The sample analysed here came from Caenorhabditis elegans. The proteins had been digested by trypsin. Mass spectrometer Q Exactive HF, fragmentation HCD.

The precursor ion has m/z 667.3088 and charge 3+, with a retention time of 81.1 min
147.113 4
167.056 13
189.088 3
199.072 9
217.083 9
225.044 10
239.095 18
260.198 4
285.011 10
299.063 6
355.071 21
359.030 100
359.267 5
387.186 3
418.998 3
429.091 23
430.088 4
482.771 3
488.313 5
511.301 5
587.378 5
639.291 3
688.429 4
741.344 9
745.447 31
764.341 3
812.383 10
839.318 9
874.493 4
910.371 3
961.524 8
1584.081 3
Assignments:
147.113	y1 +K
260.198	y2 +L
359.267	y3 +V
488.313	y4 +E
587.378	y5 +V
688.429	y6 +T
745.447	y7 +G
874.493	y8 +E
961.524	y9 +S
839.318	b7
910.371	b8 +A
741.344	b7-H3PO4
812.383	b8-H3PO4
Candidate peptides:
1. VKADS(ph)EEAESEGTVEVLK | 99%
Mods: phosphorylation on S5 | Molecular formula: C80H135N20O37P | Theoretical neutral mass: 1998.9035 Da | Cleavages seen: 11 of 17 | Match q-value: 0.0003 | From protein: C-type lectin domain-containing protein 180 (clec-180, Q19970) | Residues: 558-575